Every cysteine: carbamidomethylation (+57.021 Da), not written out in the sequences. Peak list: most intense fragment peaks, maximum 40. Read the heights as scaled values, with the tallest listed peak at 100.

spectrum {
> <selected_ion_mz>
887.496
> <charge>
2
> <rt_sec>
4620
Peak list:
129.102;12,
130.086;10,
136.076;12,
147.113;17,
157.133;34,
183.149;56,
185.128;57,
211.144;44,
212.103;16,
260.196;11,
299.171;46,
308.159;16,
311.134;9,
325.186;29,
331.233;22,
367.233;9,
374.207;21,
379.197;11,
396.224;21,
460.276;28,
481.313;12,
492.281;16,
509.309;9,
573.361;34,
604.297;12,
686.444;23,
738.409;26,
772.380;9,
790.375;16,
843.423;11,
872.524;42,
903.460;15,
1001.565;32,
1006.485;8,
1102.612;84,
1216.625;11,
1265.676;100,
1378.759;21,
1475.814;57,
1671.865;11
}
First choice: LANPLYTEWILEAIK
Chance of being right: 99%
Modified residues: none
Molecular formula: C85H132N18O23
Bond coverage: 13 of 14
Organism: Homo sapiens
Measured neutral mass: 1772.977 Da
Order taken from the database: L1-A2
Fragment ions:
129.102 → y1-H2O
130.086 → y1-NH3
136.076 → Imm-Y
147.113 → y1
157.133 → a2
183.149 → internal PL-CO
185.128 → b2
211.144 → internal PL
212.103 → internal NP
260.196 → y2
299.171 → b3
325.186 → internal NPL
331.233 → y3
374.207 → internal PLY
379.197 → b4-NH3
396.224 → b4
460.276 → y4
481.313 → a5
492.281 → b5-NH3
509.309 → b5
573.361 → y5
604.297 → internal PLYTE
686.444 → y6
738.409 → y12++
790.375 → internal PLYTEW
872.524 → y7
1001.565 → y8
1102.612 → y9
1265.676 → y10
1378.759 → y11
1475.814 → y12

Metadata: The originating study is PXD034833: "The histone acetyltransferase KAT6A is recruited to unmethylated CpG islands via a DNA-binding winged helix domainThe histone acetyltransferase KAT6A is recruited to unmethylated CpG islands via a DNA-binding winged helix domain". Sample origin: Homo sapiens. Proteolytic enzyme: trypsin. Instrument: Q Exactive HF, HCD.